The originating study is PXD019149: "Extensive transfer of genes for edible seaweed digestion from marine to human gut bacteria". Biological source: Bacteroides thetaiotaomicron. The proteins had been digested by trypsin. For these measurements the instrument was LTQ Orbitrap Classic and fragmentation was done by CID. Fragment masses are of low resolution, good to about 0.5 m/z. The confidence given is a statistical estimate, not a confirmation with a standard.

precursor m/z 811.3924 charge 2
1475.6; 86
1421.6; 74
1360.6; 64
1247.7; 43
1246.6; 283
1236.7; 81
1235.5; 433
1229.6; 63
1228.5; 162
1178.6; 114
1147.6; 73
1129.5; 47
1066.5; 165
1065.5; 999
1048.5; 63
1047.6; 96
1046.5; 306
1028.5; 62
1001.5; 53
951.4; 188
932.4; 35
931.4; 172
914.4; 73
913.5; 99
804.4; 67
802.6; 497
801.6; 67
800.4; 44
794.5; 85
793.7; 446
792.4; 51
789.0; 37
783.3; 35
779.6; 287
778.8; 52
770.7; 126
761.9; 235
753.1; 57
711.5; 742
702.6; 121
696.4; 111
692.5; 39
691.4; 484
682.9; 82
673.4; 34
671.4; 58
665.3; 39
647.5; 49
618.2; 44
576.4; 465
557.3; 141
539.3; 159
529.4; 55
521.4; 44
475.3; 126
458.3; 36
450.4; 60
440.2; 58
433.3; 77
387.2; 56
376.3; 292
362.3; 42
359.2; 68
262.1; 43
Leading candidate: VTGEGINM[Oxidation]IDTVNDK
ID confidence: confident
Mods: oxidation on M8 | Mass error: +2.3 ppm | Matched intensity: 78% | Cleavages seen: 14 of 14 | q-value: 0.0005 | Order not shown by the fragments: none
Explained peaks: y(2) 262.1, y(3) 376.3, y(4) 475.3, y(5) 576.4, y(6) 691.4, y(7) 804.4, y(8) 951.4, y(9) 1065.5, y(10) 1178.6, y(11) 1235.5, y(11)++ 618.2, y(12)++ 682.9, y(13) 1421.6, y(13)++ 711.5, y(14)++ 761.9, b(4) 387.2, b(6) 557.3, b(7) 671.4, b(9) 931.4, b(10) 1046.5, b(11) 1147.6, b(12) 1246.6, b(13) 1360.6, b(14) 1475.6, y(4)-NH3 458.3, y(6)-H2O 673.4, y(13)-H2O++ 702.6, b(6)-H2O 539.3, b(8)-H2O 800.4, b(9)-H2O 913.5, b(10)-H2O 1028.5, b(11)-H2O 1129.5, b(12)-H2O 1228.5, a(6) 529.4, p-H2O++ 802.6, y(6) M+1 692.5, b(9) M+1 932.4, b(10) M+1 1047.6, y(9) M+1 1066.5, y(11) M+1 1236.7, b(12) M+1 1247.7